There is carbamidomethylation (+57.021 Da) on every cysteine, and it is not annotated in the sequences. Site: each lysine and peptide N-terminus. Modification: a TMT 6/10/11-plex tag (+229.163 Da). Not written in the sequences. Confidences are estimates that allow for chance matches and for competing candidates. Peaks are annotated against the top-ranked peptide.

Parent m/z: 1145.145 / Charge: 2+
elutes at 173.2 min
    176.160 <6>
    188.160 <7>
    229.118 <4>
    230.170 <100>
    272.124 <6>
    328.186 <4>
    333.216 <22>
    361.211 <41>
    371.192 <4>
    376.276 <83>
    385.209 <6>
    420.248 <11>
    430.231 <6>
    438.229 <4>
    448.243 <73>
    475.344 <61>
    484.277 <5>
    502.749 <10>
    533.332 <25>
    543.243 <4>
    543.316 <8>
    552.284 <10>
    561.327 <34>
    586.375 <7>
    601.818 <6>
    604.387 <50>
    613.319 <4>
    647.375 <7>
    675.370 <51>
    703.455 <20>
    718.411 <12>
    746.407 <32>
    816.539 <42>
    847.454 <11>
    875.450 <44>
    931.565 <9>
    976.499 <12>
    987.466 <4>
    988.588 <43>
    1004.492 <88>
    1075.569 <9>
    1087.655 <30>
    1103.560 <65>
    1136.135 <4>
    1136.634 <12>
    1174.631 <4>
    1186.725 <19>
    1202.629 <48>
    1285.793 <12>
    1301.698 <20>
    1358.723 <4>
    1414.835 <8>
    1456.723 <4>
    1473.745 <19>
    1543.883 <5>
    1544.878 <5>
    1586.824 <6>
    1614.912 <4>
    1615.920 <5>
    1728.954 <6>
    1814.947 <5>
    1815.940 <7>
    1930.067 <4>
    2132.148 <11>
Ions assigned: 376.276: y1 +K, 475.344: y2 +V, 604.387: y3 +E, 703.455: y4 +V, 816.539: y5 +L, 931.565: y6 +D, 988.588: y7 +G, 1087.655: y8 +V, 1186.725: y9 +V, 1285.793: y10 +V, 1414.835: y11 +E, 1543.883: y12 +E, 1614.912: y13 +A, 1728.954: y14 +N, 361.211: b1 +M, 448.243: b2 +S, 561.327: b3 +I, 675.370: b4 +N, 746.407: b5 +A, 875.450: b6 +E, 1004.492: b7 +E, 1103.560: b8 +V, 1202.629: b9 +V, 1301.698: b10 +V, 1358.723: b11 +G, 1473.745: b12 +D, 1586.824: b13 +L, 1814.947: b15 +VE, 586.375: y3-H2O, 430.231: b2-H2O, 543.316: b3-H2O, 987.466: b7-NH3, 1456.723: b12-NH3, 333.216: a1, 420.248: a2, 533.332: a3, 647.375: a4, 718.411: a5, 847.454: a6, 976.499: a7, 1075.569: a8, 1174.631: a9, 1136.135: precursor-H2O²⁺, 1136.634: precursor-NH3²⁺, 229.118: internal EV, 272.124: internal VGD, 328.186: internal EVV, 371.192: internal VVGD, 385.209: internal VGDL, 230.170: whole tag, 1544.878: y12 isotope, 1615.920: y13 isotope, 1815.940: b15 isotope
Likeliest peptide: MSINAEEVVVGDLVEVK
Assignment confidence: 0.99
Lower-ranked matches: -
Modifications: only the fixed ones | Calculated monoisotopic mass: 2288.2703 Da | Share of listed intensity explained: 95% | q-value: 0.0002 | Protein: Sodium/potassium-transporting ATPase subunit alpha-1 (ATP1A1, P05023) | Organism: Homo sapiens | Observed mass: 2288.275 Da

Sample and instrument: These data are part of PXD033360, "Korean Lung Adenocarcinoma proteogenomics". Organism of origin: Homo sapiens. The sample: material: lung tissue; clinical group: never-smoker lung adenocarcinoma without EGFR or ALK alteration; extract: tryptic peptides, high-pH reversed-phase fraction, global proteome; fraction: 10. The proteins were cleaved with trypsin. For these measurements the instrument was Q Exactive and fragmentation was done by HCD.